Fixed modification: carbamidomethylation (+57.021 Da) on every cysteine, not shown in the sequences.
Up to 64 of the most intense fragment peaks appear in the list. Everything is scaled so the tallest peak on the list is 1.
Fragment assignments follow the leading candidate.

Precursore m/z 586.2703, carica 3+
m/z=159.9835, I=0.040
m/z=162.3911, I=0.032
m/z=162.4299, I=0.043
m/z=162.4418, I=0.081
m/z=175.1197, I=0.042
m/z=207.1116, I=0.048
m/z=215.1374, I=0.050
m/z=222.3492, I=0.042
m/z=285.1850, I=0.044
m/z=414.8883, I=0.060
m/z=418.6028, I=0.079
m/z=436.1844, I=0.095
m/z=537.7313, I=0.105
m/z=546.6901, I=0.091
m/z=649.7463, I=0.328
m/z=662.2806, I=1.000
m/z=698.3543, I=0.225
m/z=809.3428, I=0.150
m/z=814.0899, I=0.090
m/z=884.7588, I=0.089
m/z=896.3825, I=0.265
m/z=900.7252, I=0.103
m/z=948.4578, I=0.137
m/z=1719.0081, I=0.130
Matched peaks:
436.1844  y3
662.2806  y5
698.3543  b6
809.3428  y6
896.3825  y7
948.4578  b8
Possible sequences:
1. SVHFNLYSFPECEK 90%
Modified residues: only the fixed ones | Elemental formula: C80H113N19O24S | Monoisotopic mass: 1755.7927 Da | Error: -2.0 ppm | Share of listed intensity explained: 56% | Bonds covered: 5 of 13 | Precursor neutral mass: 1755.789 Da

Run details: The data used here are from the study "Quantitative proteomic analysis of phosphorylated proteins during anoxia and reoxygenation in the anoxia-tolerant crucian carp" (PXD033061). Species of origin: Carassius carassius. Conditions of this sample: material: brain; extract: phosphopeptides (TiO2 enrichment). Proteins were subjected to digestion with trypsin. What were the spectra measured on? Q Exactive.